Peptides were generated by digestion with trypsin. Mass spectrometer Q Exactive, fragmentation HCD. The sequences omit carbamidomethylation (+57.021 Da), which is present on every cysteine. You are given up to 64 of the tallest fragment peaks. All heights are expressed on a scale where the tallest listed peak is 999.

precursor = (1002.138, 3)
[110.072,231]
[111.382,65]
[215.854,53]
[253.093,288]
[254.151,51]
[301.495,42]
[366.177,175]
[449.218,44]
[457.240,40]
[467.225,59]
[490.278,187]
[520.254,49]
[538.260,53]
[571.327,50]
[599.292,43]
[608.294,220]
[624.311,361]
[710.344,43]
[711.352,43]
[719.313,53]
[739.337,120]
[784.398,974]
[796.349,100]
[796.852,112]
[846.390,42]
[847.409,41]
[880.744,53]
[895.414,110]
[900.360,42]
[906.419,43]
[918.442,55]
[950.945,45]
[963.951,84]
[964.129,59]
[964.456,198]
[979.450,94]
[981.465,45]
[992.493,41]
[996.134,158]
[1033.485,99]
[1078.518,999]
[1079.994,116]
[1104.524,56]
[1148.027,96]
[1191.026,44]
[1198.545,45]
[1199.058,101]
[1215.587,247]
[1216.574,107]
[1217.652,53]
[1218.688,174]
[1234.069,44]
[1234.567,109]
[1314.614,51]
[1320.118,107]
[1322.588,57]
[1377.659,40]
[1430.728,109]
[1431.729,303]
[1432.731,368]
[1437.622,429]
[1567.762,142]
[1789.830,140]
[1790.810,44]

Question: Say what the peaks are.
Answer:
m/z 624.311: y6
m/z 739.337: y7
m/z 981.465: y9
m/z 1078.518: y10
m/z 1215.587: y11
m/z 608.294: y11 2+
m/z 784.398: y15 2+
m/z 950.945: y18 2+
m/z 1148.027: y21 2+
m/z 1234.069: y23 2+
m/z 1320.118: y25 2+
m/z 253.093: b2
m/z 366.177: b3
m/z 467.225: b4
m/z 538.260: b5
m/z 710.344: b7
m/z 847.409: b8
m/z 1033.485: b9
m/z 1104.524: b10
m/z 1322.588: b12
m/z 1437.622: b13
m/z 719.313: b13 2+
m/z 796.349: b15 2+
m/z 1789.830: b17
m/z 895.414: b17 2+
m/z 963.951: b18 2+
m/z 599.292: y11-H2O 2+
m/z 449.218: b4-H2O
m/z 520.254: b5-H2O
m/z 996.134: p-H2O 3+
m/z 254.151: PGV internal
m/z 490.278: PGVVH internal
m/z 110.072: Imm-H
m/z 796.852: b15 2+ isotope
m/z 1234.567: y23 2+ isotope

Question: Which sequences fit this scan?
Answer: DHLTAATHWASMDPGVVHPELN(+0.98)GAAYSR
P(correct): 99%